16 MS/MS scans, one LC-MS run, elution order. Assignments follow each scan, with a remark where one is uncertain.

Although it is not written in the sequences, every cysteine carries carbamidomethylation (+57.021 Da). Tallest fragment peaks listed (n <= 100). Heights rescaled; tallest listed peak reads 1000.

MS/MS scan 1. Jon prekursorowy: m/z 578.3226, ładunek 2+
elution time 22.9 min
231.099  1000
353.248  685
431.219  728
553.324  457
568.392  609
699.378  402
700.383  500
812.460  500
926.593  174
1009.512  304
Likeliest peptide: TEIISTIHNK, probability 0.90
Mods: none | Theoretical neutral mass: 1154.6295 Da | Precursor mass error: +1.0 ppm | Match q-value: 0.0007 | Protein's organism: Flavobacterium johnsoniae
Ions assigned: 231.099 is b2 | 812.460 is y7 | 699.378 is y6 | 1009.512 is b9

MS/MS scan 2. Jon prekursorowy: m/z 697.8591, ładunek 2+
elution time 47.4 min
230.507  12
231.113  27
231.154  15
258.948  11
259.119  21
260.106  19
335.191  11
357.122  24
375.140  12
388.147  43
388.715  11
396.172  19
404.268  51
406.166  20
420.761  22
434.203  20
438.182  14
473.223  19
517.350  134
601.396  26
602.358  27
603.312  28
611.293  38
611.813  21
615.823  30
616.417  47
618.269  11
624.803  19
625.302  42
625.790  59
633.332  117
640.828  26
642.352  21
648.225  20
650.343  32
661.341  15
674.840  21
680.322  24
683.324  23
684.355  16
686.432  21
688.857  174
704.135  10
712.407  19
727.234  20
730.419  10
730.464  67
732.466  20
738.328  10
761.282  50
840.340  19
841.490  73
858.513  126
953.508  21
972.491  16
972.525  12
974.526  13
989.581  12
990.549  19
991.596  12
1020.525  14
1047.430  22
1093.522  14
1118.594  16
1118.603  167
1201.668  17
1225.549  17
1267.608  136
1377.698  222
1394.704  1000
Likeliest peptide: EFEMQNVITRK, probability 0.99
Mods: none | Theoretical neutral mass: 1393.7024 Da | Precursor mass error: +0.9 ppm | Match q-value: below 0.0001 | Protein's organism: Flavobacterium johnsoniae
Ions assigned: 688.857 is prec-H2O++ | 517.350 is y4 | 858.513 is y7 | 633.332 is y10++ | 841.490 is y7-NH3 | 730.464 is y6 | 404.268 is y3 | 761.282 is b6-H2O | 616.417 is y5 | 388.147 is b3-H2O | 420.761 is y7-H2O++ | 406.166 is b3 | 648.225 is b5-NH3 | 624.803 is b10++ | 473.223 is int(MQNV) | 1118.594 is y9 | 972.525 is y8-NH3

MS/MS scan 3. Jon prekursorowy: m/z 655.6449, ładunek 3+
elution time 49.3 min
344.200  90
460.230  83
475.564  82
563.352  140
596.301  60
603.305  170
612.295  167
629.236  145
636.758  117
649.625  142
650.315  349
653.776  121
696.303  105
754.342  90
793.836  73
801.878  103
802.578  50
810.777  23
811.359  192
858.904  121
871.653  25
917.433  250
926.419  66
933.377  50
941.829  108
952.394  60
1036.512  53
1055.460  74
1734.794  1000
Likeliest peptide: MVIDSLNHEGTGDFTNSK, probability 0.90
Mods: none | Theoretical neutral mass: 1963.8946 Da | Precursor mass error: +9.3 ppm | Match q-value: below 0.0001
Ions assigned: 1734.794 is y16 | 917.433 is y17++ | 811.359 is y15++ | 653.776 is y12++ | 858.904 is y16-H2O++ | 344.200 is b3 | 1055.460 is y10 | 926.419 is y9 | 596.301 is y5

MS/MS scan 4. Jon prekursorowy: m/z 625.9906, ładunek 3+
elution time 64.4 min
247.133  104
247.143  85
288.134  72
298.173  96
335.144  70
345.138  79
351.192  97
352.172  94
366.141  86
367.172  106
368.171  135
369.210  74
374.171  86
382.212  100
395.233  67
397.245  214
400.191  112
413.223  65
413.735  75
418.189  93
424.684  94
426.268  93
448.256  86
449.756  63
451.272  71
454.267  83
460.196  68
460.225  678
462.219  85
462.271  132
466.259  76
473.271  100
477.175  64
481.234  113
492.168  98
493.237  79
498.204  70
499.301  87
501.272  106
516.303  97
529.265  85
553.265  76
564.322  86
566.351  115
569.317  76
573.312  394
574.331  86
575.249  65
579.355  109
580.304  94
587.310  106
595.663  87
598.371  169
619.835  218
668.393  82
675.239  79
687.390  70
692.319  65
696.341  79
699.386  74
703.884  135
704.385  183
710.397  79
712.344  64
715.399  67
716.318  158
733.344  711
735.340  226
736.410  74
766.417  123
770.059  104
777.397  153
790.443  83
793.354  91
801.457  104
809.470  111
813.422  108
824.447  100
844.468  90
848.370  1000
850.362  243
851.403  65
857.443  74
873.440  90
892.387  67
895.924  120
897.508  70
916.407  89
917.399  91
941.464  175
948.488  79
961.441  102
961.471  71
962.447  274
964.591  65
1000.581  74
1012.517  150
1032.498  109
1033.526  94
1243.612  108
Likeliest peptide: ITTVTVAGTAIDCLNNGR, probability 0.90
Mods: only the fixed ones | Theoretical neutral mass: 1874.9520 Da | Precursor mass error: -1.1 ppm | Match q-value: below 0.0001 | Protein's organism: Flavobacterium johnsoniae
Ions assigned: 848.370 is y7 | 733.344 is y6 | 460.225 is y4 | 573.312 is y5 | 397.245 is b4-H2O | 716.318 is y6-NH3 | 481.234 is y8++ | 1032.498 is y9 | 367.172 is y6++ | 961.441 is y8 | 516.303 is b5 | 298.173 is b3-H2O | 424.684 is y7++ | 844.468 is b9 | 873.440 is y17-NH3++ | 668.393 is b7-H2O | 897.508 is b10-H2O

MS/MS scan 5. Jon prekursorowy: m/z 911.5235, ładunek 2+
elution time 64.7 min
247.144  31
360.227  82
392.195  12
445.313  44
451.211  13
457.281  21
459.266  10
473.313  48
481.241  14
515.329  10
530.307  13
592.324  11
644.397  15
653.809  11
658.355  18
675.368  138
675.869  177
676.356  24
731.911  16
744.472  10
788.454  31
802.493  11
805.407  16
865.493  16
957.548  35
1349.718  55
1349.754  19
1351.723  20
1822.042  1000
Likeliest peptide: VFLIPASHGTGVIAGGAVR, probability 0.90
Mods: none | Theoretical neutral mass: 1821.0261 Da | Precursor mass error: +3.5 ppm | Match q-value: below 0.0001 | Protein's organism: Flavobacterium johnsoniae
Ions assigned: 1822.042 is prec | 675.869 is y15++ isotope | 675.368 is y15++ | 360.227 is b3 | 1349.718 is y15 | 473.313 is b4 | 957.548 is y11 | 788.454 is y17++ | 247.144 is b2 | 731.911 is y16++ | 865.493 is b8 | 530.307 is y6 | 459.266 is y5

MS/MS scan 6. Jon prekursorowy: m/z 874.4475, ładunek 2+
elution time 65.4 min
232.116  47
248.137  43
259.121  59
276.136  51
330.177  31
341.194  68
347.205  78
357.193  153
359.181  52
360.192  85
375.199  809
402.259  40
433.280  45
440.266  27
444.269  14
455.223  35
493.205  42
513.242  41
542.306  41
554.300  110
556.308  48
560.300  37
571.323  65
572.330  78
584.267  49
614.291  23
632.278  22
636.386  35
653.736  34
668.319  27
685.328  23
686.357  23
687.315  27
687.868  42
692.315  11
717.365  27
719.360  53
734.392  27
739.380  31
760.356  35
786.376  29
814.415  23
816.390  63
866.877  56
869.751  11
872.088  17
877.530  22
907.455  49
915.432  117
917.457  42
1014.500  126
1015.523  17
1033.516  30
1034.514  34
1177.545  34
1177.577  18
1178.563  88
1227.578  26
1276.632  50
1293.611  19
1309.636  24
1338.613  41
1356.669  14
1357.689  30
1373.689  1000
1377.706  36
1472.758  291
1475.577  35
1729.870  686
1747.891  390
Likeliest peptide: QFVPVYVTENMVGHK, probability 0.99
Mods: none | Theoretical neutral mass: 1746.8763 Da | Precursor mass error: +2.4 ppm | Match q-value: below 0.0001 | Protein's organism: Flavobacterium johnsoniae
Ions assigned: 1373.689 is y12 | 375.199 is b3 | 1747.891 is prec | 1472.758 is y13 | 357.193 is b3-H2O | 1014.500 is y9 | 915.432 is y8 | 554.300 is b5-NH3 | 360.192 is int(PVY) | 347.205 is a3 | 341.194 is y3 | 571.323 is b5 | 276.136 is b2 | 1276.632 is y11 | 248.137 is a2 | 455.223 is b4-NH3 | 440.266 is y4 | 668.319 is y6-NH3 | 717.365 is b6-NH3 | 734.392 is b6 | 1177.577 is b10 | 1356.669 is y12-NH3

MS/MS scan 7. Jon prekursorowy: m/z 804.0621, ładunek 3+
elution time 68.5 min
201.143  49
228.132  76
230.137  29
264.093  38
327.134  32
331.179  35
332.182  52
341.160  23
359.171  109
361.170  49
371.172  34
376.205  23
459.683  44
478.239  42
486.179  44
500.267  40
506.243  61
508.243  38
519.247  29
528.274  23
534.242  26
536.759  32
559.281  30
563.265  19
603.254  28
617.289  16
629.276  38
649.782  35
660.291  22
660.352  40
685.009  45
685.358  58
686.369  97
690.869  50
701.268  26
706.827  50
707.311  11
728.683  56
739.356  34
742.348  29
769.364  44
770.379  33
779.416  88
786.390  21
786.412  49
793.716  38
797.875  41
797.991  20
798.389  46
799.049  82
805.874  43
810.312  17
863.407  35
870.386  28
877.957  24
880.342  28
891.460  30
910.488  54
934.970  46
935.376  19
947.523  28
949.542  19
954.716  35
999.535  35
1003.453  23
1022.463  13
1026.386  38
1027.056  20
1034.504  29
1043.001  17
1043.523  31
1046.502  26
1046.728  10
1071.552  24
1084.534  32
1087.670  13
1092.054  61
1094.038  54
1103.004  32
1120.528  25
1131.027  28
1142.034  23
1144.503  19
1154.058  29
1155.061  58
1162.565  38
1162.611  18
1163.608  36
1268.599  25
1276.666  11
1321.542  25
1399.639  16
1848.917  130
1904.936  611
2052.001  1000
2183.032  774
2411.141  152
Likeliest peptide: NLMFGGSGYAHLYNVTPQGEVR, probability 0.90
Mods: none | Theoretical neutral mass: 2409.1536 Da | Precursor mass error: +4.5 ppm | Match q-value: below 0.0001 | Protein's organism: Flavobacterium johnsoniae
Ions assigned: 2052.001 is y19 | 2183.032 is y20 | 1904.936 is y18 | 359.171 is b3 | 228.132 is b2 | 506.243 is b4 | 685.358 is y6 | 786.412 is y7 | 798.389 is prec-NH3+++ | 500.267 is y9++ | 1162.565 is y10 | 331.179 is a3 | 863.407 is b16++ | 999.535 is y9 | 603.254 is b6-NH3 | 341.160 is b3-H2O | 563.265 is b5 | 707.311 is b7

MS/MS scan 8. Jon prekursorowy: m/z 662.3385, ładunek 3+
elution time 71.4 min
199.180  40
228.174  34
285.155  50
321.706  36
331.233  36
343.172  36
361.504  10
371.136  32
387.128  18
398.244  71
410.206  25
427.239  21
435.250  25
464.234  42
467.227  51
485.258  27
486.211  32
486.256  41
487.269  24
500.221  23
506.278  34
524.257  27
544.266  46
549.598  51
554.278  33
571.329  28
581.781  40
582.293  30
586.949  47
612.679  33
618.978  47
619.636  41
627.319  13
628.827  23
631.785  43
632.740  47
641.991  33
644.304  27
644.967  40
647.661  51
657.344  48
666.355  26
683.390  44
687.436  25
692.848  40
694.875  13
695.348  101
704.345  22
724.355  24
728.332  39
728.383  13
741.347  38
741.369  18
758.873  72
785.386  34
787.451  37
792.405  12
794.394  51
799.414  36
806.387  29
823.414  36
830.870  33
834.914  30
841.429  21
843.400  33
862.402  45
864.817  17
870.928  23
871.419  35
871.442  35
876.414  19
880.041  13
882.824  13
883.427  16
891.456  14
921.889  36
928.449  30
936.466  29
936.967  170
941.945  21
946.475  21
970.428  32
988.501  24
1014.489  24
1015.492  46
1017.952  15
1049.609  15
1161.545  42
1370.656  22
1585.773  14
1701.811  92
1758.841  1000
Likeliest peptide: ILGNAQNIFSSVNKLDHD, probability 0.99
Mods: none | Theoretical neutral mass: 1984.0014 Da | Precursor mass error: -3.9 ppm | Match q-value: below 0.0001 | Protein's organism: Flavobacterium johnsoniae
Ions assigned: 1758.841 is y16 | 1701.811 is y15 | 758.873 is y13++ | 398.244 is b4 | 794.394 is y14++ | 285.155 is int(LGN) | 586.949 is y16+++ | 464.234 is y8++ | 1161.545 is y10 | 199.180 is a2 | 741.347 is y6 | 871.419 is y16-NH3++ | 785.386 is y14-H2O++ | 936.466 is y17++ | 1014.489 is y9 | 628.827 is y11-H2O++ | 870.928 is y16-H2O++ | 1370.656 is y12-H2O | 627.319 is y5

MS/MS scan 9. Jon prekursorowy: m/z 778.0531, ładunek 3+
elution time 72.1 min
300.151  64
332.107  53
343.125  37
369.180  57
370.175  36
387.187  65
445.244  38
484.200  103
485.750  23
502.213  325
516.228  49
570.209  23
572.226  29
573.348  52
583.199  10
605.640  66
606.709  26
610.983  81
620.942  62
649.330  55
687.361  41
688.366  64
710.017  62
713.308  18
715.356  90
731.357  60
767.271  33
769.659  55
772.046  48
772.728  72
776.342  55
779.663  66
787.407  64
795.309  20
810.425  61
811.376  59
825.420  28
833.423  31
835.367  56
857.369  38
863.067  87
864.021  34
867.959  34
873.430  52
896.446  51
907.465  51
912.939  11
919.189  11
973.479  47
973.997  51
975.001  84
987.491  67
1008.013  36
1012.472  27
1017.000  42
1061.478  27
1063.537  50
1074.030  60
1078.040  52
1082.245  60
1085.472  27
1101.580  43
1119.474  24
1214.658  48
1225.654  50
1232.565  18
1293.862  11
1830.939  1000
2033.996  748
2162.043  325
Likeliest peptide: GLESDPNGTTFILNWDKPAEK, probability 0.99
Mods: none | Theoretical neutral mass: 2331.1383 Da | Precursor mass error: -0.4 ppm | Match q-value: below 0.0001 | Protein's organism: Flavobacterium johnsoniae
Ions assigned: 1830.939 is y16 | 2162.043 is y19 | 502.213 is b5 | 484.200 is b5-H2O | 987.491 is y8 | 387.187 is b4 | 300.151 is b3 | 810.425 is y14++ | 369.180 is b4-H2O | 332.107 is int(ESD) | 873.430 is y7 | 907.465 is y16-NH3++ | 772.046 is prec-H2O+++ | 973.479 is y17++ | 1017.000 is y18++ | 687.361 is y6 | 1008.013 is y18-H2O++ | 1119.474 is b11 | 713.308 is b7 | 1232.565 is b12

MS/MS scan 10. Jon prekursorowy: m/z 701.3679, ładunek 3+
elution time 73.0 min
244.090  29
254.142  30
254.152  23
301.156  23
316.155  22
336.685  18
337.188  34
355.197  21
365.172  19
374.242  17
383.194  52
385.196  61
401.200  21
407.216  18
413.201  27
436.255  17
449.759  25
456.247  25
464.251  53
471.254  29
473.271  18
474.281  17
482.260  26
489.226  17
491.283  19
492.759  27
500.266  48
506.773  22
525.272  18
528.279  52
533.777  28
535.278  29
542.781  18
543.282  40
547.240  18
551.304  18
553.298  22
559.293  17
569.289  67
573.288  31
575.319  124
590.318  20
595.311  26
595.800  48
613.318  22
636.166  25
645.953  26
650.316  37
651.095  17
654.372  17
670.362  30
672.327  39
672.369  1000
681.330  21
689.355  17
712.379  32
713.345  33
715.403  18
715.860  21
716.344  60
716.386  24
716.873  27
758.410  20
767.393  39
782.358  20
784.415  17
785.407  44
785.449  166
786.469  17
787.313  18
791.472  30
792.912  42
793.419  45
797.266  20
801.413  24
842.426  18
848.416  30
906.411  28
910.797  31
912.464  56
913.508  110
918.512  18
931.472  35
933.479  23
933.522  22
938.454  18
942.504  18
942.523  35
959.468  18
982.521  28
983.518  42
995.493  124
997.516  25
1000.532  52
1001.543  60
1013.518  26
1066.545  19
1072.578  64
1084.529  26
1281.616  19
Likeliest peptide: EAVTVSELTTASQLPASLER, probability 0.90
Mods: none | Theoretical neutral mass: 2101.0903 Da | Precursor mass error: -4.0 ppm | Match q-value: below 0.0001 | Protein's organism: Flavobacterium johnsoniae
Ions assigned: 672.369 is y6 | 785.449 is y7 | 575.319 is y5 | 913.508 is y8 | 569.289 is b6-H2O | 716.344 is b7 | 1001.543 is y9 isotope | 912.464 is b9-H2O | 383.194 is b4-H2O | 1000.532 is y9 | 500.266 is b5 | 793.419 is y15-NH3++ | 983.518 is y9-NH3 | 792.912 is y15-H2O++ | 982.521 is y9-H2O | 1013.518 is b10-H2O | 482.260 is b5-H2O | 401.200 is b4 | 758.410 is y14++ | 336.685 is y6++ | 942.504 is y18-H2O++

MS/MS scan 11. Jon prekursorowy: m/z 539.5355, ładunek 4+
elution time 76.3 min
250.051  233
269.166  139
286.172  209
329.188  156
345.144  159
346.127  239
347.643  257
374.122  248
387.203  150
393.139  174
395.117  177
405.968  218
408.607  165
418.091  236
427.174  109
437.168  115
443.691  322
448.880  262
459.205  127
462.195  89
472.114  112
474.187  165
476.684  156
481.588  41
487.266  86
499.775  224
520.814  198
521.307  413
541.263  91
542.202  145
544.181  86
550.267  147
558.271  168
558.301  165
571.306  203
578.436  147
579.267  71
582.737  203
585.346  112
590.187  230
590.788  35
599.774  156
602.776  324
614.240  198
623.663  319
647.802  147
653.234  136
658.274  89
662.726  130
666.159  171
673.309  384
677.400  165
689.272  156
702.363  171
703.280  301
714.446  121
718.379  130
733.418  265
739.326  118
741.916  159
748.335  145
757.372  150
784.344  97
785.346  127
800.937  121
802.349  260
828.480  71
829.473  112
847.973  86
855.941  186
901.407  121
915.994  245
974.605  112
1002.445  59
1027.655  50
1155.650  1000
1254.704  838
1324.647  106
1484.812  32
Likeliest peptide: IVDTEDEVVDVLDKFYKK, probability 0.90
Mods: none | Theoretical neutral mass: 2154.1096 Da | Precursor mass error: +1.5 ppm | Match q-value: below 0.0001
Ions assigned: 1155.650 is y9 | 1254.704 is y10 | 673.309 is b6 | 733.418 is y12-NH3++ | 802.349 is b7 | 374.122 is int(EDE) | 346.127 is int(DTE) | 520.814 is y8++ | 558.271 is b5 | 677.400 is y11++ | 741.916 is y12++ | 901.407 is b8 | 585.346 is y4 | 784.344 is b7-H2O | 828.480 is y6

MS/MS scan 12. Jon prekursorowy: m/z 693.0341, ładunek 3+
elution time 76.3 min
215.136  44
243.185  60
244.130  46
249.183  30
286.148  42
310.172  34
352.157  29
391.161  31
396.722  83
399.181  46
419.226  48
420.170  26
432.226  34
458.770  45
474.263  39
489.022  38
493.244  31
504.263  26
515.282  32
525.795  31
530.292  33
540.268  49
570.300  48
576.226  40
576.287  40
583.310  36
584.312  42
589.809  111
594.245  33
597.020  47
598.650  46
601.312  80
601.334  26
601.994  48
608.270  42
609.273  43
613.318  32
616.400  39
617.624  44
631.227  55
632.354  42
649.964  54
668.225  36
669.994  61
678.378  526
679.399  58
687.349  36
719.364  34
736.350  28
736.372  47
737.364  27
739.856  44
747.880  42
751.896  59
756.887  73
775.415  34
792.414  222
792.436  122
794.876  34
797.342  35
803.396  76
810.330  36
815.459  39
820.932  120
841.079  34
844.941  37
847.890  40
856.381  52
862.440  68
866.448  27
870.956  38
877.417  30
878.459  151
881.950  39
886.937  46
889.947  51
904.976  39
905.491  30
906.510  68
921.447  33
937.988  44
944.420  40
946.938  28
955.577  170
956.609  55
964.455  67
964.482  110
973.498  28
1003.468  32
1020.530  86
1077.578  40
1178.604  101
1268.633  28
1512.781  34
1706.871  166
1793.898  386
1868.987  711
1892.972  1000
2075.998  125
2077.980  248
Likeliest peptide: AIVSTEFENMPIEDILKK, probability 0.90
Mods: none | Theoretical neutral mass: 2076.0813 Da | Precursor mass error: -0.4 ppm | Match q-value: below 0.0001 | Protein's organism: Flavobacterium johnsoniae
Ions assigned: 1892.972 is y16 | 1793.898 is y15 | 955.577 is y8 | 1706.871 is y14 | 601.312 is b6 | 937.988 is y16-H2O++ | 616.400 is y5 | 844.941 is y14-H2O++ | 583.310 is b6-H2O | 687.349 is prec-NH3+++ | 391.161 is int(FEN) | 877.417 is b8

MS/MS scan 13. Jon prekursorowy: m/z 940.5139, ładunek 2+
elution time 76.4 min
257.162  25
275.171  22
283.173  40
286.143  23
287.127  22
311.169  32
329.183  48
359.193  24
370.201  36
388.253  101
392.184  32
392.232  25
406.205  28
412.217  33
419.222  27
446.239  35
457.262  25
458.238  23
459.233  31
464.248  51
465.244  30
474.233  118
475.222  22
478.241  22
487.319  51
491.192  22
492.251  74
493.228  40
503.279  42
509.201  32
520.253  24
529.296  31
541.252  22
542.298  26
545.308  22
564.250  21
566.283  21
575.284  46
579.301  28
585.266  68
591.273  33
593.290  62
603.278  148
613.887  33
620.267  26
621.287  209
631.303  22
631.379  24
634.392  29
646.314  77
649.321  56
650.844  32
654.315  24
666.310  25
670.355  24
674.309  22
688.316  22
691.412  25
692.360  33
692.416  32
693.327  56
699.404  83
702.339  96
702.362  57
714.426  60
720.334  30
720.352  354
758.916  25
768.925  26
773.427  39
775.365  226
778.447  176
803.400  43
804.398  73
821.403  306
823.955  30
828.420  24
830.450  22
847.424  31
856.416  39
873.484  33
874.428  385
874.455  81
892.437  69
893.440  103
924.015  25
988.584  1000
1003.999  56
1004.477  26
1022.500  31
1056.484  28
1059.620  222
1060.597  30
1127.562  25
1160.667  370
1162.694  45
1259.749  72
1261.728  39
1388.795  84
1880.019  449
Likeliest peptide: AGSIYEVTAPISGFVIQK, probability 0.99
Mods: none | Theoretical neutral mass: 1879.0091 Da | Precursor mass error: +2.2 ppm | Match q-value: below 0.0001
Ions assigned: 988.584 is y9 | 1880.019 is prec | 874.428 is b9-H2O | 1160.667 is y11 | 720.352 is b7 | 821.403 is b8 | 1059.620 is y10 | 621.287 is b6 | 778.447 is y7 | 603.278 is b6-H2O | 474.233 is b5-H2O | 388.253 is y3 | 702.339 is b7-H2O | 1388.795 is y13 | 492.251 is b5 | 1259.749 is y12 | 892.437 is b9 | 593.290 is a6 | 464.248 is a5 | 487.319 is y4 | 329.183 is b4 | 803.400 is b8-H2O | 493.228 is int(SIYE) | 692.360 is a7 | 392.184 is int(YEV) | 311.169 is b4-H2O | 823.955 is y15-H2O++ | 634.392 is y5 | 257.162 is y2-H2O | 691.412 is y6 | 275.171 is y2

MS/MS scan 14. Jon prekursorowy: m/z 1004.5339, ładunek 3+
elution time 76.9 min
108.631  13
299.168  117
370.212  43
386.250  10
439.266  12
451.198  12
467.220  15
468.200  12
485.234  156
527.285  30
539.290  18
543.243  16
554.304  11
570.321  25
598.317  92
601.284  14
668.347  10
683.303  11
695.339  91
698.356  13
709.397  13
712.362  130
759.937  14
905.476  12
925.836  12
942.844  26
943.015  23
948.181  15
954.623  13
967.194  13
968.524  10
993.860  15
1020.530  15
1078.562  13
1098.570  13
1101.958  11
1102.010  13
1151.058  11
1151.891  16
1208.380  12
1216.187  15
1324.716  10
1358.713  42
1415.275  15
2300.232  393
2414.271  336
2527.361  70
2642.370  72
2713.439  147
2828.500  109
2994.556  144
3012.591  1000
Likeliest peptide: NAIADLNPNDIETLTVLKGPNAAALYGSR, probability 0.60; or something unlisted, probability 0.40
Ions assigned: 2300.232 is y22 | 2414.271 is y23 | 485.234 is b5 | 2713.439 is y26 | 712.362 is b7 | 299.168 is b3 | 598.317 is b6 | 695.339 is b7-NH3 | 2642.370 is y25 | 2527.361 is y24 | 370.212 is b4 | 942.844 is y27+++ | 467.220 is b5-H2O | 468.200 is b5-NH3 | 968.524 is b18++

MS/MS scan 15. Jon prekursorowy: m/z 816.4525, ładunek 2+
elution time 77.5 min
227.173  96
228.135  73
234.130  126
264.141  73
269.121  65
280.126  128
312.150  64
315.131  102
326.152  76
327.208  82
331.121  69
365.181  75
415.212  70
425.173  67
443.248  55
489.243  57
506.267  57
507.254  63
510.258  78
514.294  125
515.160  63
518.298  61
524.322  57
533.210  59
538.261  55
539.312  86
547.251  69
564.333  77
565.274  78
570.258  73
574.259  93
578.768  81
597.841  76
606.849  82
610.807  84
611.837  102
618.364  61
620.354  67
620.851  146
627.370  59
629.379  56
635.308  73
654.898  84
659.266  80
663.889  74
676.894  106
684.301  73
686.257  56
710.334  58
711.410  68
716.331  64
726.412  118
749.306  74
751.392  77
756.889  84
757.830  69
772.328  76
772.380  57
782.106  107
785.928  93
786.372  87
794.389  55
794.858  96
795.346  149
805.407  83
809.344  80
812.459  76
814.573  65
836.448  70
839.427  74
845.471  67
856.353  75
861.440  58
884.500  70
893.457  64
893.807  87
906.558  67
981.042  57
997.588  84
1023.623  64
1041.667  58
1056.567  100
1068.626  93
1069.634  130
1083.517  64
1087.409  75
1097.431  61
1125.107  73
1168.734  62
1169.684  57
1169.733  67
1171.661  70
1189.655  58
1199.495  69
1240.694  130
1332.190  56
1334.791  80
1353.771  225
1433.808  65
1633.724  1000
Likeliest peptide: LSEIALKELAGNINF, probability 0.99
Mods: none | Theoretical neutral mass: 1630.8930 Da | Precursor mass error: -1.6 ppm | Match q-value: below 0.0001
Ions assigned: 280.126 is y2 | 514.294 is b5 | 676.894 is b13++ | 611.837 is b12-NH3++ | 1068.626 is b10 | 997.588 is b9 | 1334.791 is b13-H2O | 751.392 is y14-NH3++ | 635.308 is y6 | 884.500 is b8 | 1171.661 is y11-H2O | 547.251 is y5-NH3 | 620.354 is b12++ | 312.150 is b3-H2O | 507.254 is y4 | 627.370 is b6 | 1189.655 is y11 | 489.243 is y4-H2O | 443.248 is b4

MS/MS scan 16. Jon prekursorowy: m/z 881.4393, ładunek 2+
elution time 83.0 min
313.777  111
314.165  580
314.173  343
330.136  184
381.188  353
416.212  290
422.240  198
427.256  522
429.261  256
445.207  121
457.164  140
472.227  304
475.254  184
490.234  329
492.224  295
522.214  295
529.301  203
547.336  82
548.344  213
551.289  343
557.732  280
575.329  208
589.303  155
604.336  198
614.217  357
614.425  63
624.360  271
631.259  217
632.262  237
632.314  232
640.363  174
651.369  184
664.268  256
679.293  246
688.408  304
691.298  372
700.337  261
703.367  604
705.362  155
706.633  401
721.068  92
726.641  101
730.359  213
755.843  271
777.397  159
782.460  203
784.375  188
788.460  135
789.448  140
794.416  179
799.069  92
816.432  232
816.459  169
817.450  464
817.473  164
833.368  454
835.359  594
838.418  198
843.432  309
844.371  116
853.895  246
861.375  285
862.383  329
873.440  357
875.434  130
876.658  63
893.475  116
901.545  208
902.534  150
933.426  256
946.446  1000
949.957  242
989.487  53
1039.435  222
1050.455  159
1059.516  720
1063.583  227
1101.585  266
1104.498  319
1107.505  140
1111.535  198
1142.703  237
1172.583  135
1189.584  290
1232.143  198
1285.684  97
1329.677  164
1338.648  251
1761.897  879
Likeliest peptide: ALELFELIDENEAAGK, probability 0.90
Mods: none | Theoretical neutral mass: 1760.8832 Da | Precursor mass error: -10.9 ppm | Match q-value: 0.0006 | Protein's organism: Flavobacterium johnsoniae
Ions assigned: 946.446 is y9 | 1761.897 is prec | 1059.516 is y10 | 703.367 is b6 | 427.256 is b4 | 833.368 is y8 | 314.173 is b3 | 700.337 is y7-H2O | 475.254 is y5 | 816.459 is b7 | 589.303 is y6 | 788.460 is a7

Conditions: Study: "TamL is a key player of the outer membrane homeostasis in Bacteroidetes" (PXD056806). Derived from Flavobacterium johnsoniae. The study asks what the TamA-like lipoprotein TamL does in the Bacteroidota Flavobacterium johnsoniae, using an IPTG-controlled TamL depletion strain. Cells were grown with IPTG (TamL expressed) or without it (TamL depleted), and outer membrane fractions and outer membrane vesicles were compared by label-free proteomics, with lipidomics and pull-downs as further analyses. The protein sample was treated with trypsin for digestion. Mass spectrometer: timsTOF Pro.